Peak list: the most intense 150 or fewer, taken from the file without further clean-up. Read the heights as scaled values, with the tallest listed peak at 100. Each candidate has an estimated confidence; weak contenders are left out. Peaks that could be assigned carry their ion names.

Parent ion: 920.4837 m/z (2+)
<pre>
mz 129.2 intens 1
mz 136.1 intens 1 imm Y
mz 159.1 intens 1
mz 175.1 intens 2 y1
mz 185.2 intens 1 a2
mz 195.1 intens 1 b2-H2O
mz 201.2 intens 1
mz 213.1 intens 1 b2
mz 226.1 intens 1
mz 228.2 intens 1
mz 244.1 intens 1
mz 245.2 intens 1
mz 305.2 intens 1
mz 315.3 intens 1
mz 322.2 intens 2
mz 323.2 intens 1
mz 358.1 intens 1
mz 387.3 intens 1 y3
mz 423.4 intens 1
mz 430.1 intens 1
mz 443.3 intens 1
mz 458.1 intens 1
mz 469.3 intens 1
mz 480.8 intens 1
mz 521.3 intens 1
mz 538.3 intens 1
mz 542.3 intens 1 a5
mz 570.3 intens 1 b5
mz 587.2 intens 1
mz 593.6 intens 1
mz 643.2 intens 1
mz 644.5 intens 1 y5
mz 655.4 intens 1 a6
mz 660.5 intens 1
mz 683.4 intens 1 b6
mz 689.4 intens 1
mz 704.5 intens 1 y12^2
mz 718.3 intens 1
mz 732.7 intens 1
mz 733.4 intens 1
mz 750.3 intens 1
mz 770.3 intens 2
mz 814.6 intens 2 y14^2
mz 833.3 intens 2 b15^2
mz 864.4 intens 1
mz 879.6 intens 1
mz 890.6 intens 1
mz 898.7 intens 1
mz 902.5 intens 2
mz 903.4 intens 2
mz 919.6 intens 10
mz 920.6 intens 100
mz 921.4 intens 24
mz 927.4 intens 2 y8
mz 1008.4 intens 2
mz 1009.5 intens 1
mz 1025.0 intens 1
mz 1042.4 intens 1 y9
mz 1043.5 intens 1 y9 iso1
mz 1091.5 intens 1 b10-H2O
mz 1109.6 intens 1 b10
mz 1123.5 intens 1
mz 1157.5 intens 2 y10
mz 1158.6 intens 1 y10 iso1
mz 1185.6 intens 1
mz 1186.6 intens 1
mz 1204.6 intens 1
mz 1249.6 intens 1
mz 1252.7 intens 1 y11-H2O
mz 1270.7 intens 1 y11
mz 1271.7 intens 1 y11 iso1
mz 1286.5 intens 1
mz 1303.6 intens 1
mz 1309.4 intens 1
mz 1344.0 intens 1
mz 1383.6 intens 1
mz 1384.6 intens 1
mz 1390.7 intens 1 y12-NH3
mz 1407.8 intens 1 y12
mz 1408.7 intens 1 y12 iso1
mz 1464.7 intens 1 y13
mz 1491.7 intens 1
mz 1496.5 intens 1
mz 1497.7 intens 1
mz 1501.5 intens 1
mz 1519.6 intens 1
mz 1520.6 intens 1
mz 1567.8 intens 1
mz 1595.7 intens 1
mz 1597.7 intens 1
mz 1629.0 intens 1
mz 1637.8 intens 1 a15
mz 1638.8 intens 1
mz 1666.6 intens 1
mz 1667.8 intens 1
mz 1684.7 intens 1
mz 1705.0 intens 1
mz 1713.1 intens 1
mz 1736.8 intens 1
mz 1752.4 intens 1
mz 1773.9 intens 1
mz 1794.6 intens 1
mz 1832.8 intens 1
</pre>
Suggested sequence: IVYGHIDDPVSQEIVR (prob. 0.99)
PTMs: none
Chemical formula: C82H130N22O26
Calculated mass: 1838.9527 Da
Share of listed intensity explained: 12%
Observed mass: 1838.953 Da

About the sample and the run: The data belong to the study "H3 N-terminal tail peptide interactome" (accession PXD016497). The sample was obtained from Xenopus laevis. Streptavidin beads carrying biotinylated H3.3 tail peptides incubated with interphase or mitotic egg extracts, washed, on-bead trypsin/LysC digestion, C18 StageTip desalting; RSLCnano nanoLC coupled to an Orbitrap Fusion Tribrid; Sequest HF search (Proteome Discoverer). Sample details: material: egg extract; extract: biotinylated H3.3 N-terminal tail peptide pull-down, streptavidin beads. Digestion was done with trypsin. Frag. method: HCD. MS2 resolution: low (0.5 m/z tolerance).